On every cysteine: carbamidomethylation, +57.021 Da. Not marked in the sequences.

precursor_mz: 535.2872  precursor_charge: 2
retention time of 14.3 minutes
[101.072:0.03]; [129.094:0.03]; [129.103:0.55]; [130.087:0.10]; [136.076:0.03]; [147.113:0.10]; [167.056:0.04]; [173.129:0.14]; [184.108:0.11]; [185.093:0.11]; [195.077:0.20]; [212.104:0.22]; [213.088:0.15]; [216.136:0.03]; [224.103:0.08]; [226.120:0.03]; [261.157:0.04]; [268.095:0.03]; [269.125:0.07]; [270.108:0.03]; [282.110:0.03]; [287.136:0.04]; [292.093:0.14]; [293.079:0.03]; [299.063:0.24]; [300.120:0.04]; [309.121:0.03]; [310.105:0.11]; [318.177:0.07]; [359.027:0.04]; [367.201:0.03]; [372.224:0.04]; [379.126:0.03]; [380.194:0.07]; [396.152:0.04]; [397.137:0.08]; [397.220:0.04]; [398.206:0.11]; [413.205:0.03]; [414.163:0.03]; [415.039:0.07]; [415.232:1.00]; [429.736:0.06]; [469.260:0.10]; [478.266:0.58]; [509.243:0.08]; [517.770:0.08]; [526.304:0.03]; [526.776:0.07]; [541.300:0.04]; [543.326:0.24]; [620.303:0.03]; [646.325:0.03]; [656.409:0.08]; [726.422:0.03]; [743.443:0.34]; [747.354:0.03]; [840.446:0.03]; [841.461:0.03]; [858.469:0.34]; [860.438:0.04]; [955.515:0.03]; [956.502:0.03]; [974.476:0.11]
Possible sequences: {"NPDSIKPGNK": 0.99}
PTMs: none
Elemental formula: C45H76N14O16
Calculated mass: 1068.5564 Da
Share of listed intensity explained: 76%
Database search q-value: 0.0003
Measured neutral mass: 1068.560 Da
Residues whose order the peaks leave open: none
Fragment ions: y1-H2O (129.103), y1-NH3 (130.087), y1 (147.113), a2 (184.108), int(PD-CO) (185.093), b2-NH3 (195.077), b2 (212.104), int(PD) (213.088), y2 (261.157), int(PGN) (269.125), int(PDS-H2O) (282.110), int(PDS) (300.120), b3-H2O (309.121), b3-NH3 (310.105), y3 (318.177), y7^2+ (372.224), b4-H2O (396.152), b4-NH3 (397.137), y4-H2O (397.220), y4-NH3 (398.206), int(PDSI) (413.205), b4 (414.163), y4 (415.232), y8^2+ (429.736), y9-H2O^2+ (469.260), y9^2+ (478.266), y5-NH3 (526.304), prec-NH3^2+ (526.776), int(PDSIK) (541.300), y5 (543.326), y6 (656.409), y7-NH3 (726.422), y7 (743.443), y8 (858.469), y9 (955.515)

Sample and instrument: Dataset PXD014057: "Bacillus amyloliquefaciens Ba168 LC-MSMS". Derived from Bacillus amyloliquefaciens. Shotgun proteomic profiling of the secreted proteins of the biocontrol strain Bacillus amyloliquefaciens Ba168 to identify antimicrobial proteins active against apple blue mold (Penicillium expansum). A single culture supernatant protein sample was analysed; no comparative groups. Digestion protease: trypsin. The spectra were recorded on Q Exactive.